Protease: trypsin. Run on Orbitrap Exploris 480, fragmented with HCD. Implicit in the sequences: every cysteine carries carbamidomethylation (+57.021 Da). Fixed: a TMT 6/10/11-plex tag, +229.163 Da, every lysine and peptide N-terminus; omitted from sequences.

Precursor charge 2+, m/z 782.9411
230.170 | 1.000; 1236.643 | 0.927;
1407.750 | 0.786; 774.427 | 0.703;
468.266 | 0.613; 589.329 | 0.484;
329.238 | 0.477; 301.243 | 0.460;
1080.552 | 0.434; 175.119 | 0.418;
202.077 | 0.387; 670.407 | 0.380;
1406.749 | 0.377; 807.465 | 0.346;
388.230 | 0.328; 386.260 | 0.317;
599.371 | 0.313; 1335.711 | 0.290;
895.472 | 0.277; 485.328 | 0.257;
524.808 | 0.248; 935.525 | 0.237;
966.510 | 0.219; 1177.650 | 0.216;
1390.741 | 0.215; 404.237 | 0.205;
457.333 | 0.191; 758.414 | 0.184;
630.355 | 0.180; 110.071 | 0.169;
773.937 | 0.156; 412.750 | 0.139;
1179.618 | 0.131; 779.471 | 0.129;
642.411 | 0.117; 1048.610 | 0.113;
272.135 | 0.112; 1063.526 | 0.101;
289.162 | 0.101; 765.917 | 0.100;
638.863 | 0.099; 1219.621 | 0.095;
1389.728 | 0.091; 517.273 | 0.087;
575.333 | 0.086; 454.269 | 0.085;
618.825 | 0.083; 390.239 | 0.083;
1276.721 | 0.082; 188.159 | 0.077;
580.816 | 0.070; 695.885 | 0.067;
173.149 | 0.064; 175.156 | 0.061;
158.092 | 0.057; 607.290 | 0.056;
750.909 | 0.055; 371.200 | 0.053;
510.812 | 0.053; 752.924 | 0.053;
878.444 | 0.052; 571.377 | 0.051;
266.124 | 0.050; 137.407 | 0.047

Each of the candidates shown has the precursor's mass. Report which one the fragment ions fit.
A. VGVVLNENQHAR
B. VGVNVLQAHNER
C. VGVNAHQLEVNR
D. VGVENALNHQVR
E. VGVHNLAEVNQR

The answer is C. Totals of matched b and y ions: 10 for A, 12 for B, 28 for C, 10 for D and 10 for E.

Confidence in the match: secure
Annotation: {"230.170": "cleaved tag", "1236.643": "y11", "774.427": "prec-NH3 2+", "468.266": "b7 2+", "589.329": "b9 2+", "329.238": "b1", "301.243": "a1", "1080.552": "y9", "175.119": "y1", "670.407": "b5", "807.465": "b6", "388.230": "y3", "386.260": "b2", "599.371": "b4", "895.472": "y7", "485.328": "b3", "524.808": "b8 2+", "935.525": "b7", "966.510": "y8", "1177.650": "b9", "404.237": "b6 2+", "457.333": "a3", "758.414": "y6", "630.355": "y5", "110.071": "immonium H", "773.937": "prec-H2O 2+", "1179.618": "y10", "779.471": "a6", "642.411": "a5", "1048.610": "b8", "272.135": "y2-NH3", "1063.526": "y9-NH3", "289.162": "y2", "638.863": "b10 2+", "1219.621": "y11-NH3", "517.273": "y4", "618.825": "y11 2+", "1276.721": "b10", "580.816": "b9-NH3 2+", "695.885": "b11 2+", "158.092": "y1-NH3", "371.200": "y3-NH3", "878.444": "y7-NH3", "571.377": "a4", "266.124": "int(HQ)"}